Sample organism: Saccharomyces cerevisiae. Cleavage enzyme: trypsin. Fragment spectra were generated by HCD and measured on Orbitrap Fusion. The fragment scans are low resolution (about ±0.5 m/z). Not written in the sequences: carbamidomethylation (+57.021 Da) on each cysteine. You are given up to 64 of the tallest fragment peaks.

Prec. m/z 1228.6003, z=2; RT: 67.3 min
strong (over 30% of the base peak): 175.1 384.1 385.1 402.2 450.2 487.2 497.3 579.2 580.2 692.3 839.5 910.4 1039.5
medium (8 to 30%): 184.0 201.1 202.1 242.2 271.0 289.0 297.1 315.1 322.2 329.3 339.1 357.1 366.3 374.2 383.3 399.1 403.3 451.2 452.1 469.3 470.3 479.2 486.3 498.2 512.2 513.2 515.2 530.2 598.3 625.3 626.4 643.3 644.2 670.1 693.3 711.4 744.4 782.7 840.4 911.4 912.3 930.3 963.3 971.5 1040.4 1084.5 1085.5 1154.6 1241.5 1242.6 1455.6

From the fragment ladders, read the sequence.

Precursor: m/z 1228.6003; charge: 2+; neutral mass: 2455.186 Da.

Stepping through the y ions from the C-terminus, beginning from water plus a proton (19.018):
y1 175.1: +156.1 = R
y2 322.2: +147.1 = F
y3 450.2: +128.0 = K/Q
y4 579.2: +129.0 = E
y5 692.3: +113.1 = L/I
y6 839.5: +147.2 = F
y7 910.4: +70.9 = A
y8 1039.5: +129.1 = E
y9 1154.6: +115.1 = D
y10 1241.5: +86.9 = S
y12 1455.6: +214.1 = a mass that would fit D + V, or L/I + T
Spacing between the final y ion and MH+: 1000.6 = a gap (residues unknown)

b fragments, read from the N-terminus, starting with one proton (1.007):
b2 201.1: +200.1 = a mass that would fit A + E, or L/I + S, or T + V
b3 315.1: +114.0 = N
b4 402.2: +87.1 = S
b5 515.2: +113.0 = L/I
b6 643.3: +128.1 = K/Q
b7 744.4: +101.1 = T
b 930.3: +185.9 = a mass that would fit W, or A + D, or E + G, or S + V

Across the two ladders, b 930.3 to the complement of y 1455.6: 71.3 = A

So far the sequence reads <gap 200.1>NSL(K/Q)T<gap 185.9>A<gap 214.1>SDEAFLE(K/Q)FR, with masses in place of the unread parts. L is written for L/I.

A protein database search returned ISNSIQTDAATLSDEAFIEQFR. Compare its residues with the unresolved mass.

IS weighs 200.116, for the gap of 200.1.
DA weighs 186.064, for the gap of 185.9.
TL weighs 214.132, for the gap of 214.1.
Calculated mass 2455.187 Da; observed 2455.186 Da.

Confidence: very strong
Fragment ions: 175.1 (y(1)), 201.1 (b(2)), 297.1 (b(3)-H2O), 315.1 (b(3)), 322.2 (y(2)), 374.2 (a(4)), 384.1 (b(4)-H2O), 402.2 (b(4)), 403.3 (b(4) M+1), 450.2 (y(3)), 451.2 (y(3) M+1), 487.2 (a(5)), 497.3 (b(5)-H2O), 515.2 (b(5)), 579.2 (y(4)), 580.2 (y(4) M+1), 625.3 (b(6)-H2O), 643.3 (b(6)), 692.3 (y(5)), 744.4 (b(7)), 839.5 (y(6)), 840.4 (y(6) M+1), 910.4 (y(7)), 911.4 (y(7) M+1), 912.3 (b(9)-H2O), 930.3 (b(9)), 971.5 (y(17)^2+), 1039.5 (y(8)), 1040.4 (y(8) M+1), 1084.5 (b(11)-H2O), 1154.6 (y(9)), 1241.5 (y(10)), 1242.6 (y(10) M+1), 1455.6 (y(12))